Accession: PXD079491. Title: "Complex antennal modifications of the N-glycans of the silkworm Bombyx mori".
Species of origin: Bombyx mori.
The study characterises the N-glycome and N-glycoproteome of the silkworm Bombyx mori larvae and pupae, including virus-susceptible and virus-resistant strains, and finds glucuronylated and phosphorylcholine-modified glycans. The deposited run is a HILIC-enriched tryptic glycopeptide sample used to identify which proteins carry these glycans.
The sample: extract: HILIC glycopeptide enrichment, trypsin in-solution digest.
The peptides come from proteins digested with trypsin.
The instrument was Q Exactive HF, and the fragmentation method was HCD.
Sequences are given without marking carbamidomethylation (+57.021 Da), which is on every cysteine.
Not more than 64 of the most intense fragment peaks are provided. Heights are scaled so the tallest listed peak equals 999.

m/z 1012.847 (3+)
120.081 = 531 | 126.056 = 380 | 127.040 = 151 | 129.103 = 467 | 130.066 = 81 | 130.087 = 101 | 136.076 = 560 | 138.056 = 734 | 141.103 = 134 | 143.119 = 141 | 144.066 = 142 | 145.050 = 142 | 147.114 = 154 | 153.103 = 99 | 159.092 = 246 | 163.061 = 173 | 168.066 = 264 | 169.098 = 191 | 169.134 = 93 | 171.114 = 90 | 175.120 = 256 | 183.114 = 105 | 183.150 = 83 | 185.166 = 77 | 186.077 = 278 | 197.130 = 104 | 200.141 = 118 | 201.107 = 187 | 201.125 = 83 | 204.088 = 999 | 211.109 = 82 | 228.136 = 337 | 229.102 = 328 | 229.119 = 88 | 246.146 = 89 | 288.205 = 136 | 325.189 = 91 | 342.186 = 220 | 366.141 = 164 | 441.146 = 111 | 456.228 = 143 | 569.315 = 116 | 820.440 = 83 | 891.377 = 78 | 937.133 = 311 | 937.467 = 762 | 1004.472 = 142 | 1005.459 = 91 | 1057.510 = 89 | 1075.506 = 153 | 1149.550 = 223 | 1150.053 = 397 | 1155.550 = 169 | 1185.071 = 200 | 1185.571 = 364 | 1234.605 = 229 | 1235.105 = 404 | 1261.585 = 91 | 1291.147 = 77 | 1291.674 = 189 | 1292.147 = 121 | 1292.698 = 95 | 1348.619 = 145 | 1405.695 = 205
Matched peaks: 147.114: y1 +K, 1155.550: y10, 1405.695: y12 +HI, 1149.550: y20(2+), 1185.071: y21(2+) +A, 1234.605: y22(2+) +V, 1291.147: y23(2+) +I, 937.133: y25(3+) +PM, 228.136: b2 +LN, 325.189: b3 +P, 456.228: b4 +M, 569.315: b5 +I, 129.103: y1-H2O, 130.087: y1-NH3, 201.125: y2-NH3, 211.109: b2-NH3, 200.141: a2, 342.186: int. PMI, 120.081: imm(F), 136.076: imm(Y), 937.467: y25(3+)+i, 1150.053: y20(2+)+i, 1185.571: y21(2+)+i, 1235.105: y22(2+)+i
Proposed peptides:
#1 LNPMIVAGQIDTYSQHISQFCSQSLAK: very likely
Molecular formula: C132H210N36O42S2
Calculated mass: 3035.4845 Da
Explained intensity: 46%
Backbone bonds with an ion: 9 of 26
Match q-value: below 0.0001
Protein: Eukaryotic translation initiation factor 3 subunit H (Q9GV27)
Order taken from the database: L1-N2, G8-Q15, H16-I17, S18-A26